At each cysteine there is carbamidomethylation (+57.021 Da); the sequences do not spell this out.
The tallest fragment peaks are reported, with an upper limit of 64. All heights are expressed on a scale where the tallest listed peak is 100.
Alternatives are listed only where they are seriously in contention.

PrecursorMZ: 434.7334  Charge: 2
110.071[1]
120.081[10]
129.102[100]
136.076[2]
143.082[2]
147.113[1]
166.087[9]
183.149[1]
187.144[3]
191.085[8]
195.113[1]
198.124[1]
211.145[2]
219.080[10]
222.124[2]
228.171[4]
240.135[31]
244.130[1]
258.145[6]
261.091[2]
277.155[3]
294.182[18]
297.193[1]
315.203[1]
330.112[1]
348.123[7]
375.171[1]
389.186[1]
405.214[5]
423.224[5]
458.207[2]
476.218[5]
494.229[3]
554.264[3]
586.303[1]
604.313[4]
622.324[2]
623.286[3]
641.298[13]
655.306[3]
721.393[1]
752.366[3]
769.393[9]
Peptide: VKSMEKF (confident)
Molecular formula: C39H65N9O11S
Error: -0.2 ppm
Intensity explained: 35%
Bond coverage: 6 of 6
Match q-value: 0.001
Protein: Trifunctional enzyme subunit alpha, mitochondrial (ech-1.2, Q9GYT0)
Species: Caenorhabditis elegans
Neutral mass: 867.452 Da
Residues the ladder does not order: none
Annotated peaks: 120.081 [immonium F], 166.087 [y1], 211.145 [b2-NH3], 228.171 [b2], 277.155 [y2-NH3], 294.182 [y2], 297.193 [b3-H2O], 315.203 [b3], 330.112 [int(SME-H2O)], 348.123 [int(SME)], 389.186 [int(MEK)], 405.214 [y3-H2O], 423.224 [y3], 476.218 [int(KSME)], 554.264 [y4], 623.286 [y5-H2O], 641.298 [y5], 752.366 [y6-NH3], 769.393 [y6]

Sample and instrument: Sample organism: Caenorhabditis elegans. The sample was digested using chymotrypsin.